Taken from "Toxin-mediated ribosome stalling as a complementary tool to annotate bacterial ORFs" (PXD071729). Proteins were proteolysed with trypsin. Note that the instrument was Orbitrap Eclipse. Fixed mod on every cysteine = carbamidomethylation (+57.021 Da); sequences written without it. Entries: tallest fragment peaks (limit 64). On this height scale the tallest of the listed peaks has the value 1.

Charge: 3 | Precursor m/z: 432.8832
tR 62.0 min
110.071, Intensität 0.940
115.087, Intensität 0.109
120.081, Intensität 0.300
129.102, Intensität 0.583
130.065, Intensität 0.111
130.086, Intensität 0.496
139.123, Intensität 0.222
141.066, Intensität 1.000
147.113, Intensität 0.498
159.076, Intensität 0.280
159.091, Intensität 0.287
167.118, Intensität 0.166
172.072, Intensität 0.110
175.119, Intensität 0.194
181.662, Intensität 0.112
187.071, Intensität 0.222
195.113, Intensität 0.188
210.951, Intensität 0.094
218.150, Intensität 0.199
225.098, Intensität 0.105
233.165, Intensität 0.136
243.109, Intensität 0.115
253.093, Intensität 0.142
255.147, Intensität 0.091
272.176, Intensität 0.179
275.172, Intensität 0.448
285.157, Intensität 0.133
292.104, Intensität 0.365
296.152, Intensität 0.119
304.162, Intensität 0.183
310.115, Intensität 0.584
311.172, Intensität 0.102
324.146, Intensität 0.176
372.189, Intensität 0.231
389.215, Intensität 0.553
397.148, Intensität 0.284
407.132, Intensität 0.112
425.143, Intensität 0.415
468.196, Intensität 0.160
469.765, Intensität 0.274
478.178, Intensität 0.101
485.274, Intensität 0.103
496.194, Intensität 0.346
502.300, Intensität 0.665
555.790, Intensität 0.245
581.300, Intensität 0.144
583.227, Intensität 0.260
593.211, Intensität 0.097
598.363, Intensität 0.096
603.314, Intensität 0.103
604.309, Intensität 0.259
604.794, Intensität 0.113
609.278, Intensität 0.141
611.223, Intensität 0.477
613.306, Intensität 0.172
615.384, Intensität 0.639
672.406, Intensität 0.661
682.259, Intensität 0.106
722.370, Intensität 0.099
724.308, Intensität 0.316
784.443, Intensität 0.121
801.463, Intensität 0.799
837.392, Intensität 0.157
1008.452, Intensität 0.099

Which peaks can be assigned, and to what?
[(147.113, "y(1)"), (218.150, "y(2)"), (275.172, "y(3)"), (389.215, "y(4)"), (195.113, "y(4)²⁺"), (502.300, "y(5)"), (615.384, "y(6)"), (801.463, "y(7)"), (469.765, "y(8)²⁺"), (555.790, "y(10)²⁺"), (613.306, "y(11)²⁺"), (187.071, "b(2)"), (682.259, "b(6)"), (129.102, "y(1)-H2O"), (130.086, "y(1)-NH3"), (372.189, "y(4)-NH3"), (485.274, "y(5)-NH3"), (598.363, "y(6)-NH3"), (784.443, "y(7)-NH3"), (604.794, "y(11)-NH3²⁺"), (159.076, "a(2)"), (172.072, "internal-NG"), (225.098, "internal-DH-CO"), (243.109, "internal-NGA"), (253.093, "internal-DH"), (285.157, "internal-LNG"), (296.152, "internal-HW-CO"), (310.115, "internal-GDH"), (324.146, "internal-HW"), (425.143, "internal-DGDH"), (496.194, "internal-GDHW"), (110.071, "immonium H"), (159.091, "immonium W")]

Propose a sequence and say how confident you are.
ADGDHWILNGAK
Match confidence: 99%

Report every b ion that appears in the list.
b2 and b6.

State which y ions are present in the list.
y1, y2, y3, y4, y5, y6, y7, y8, y10 and y11.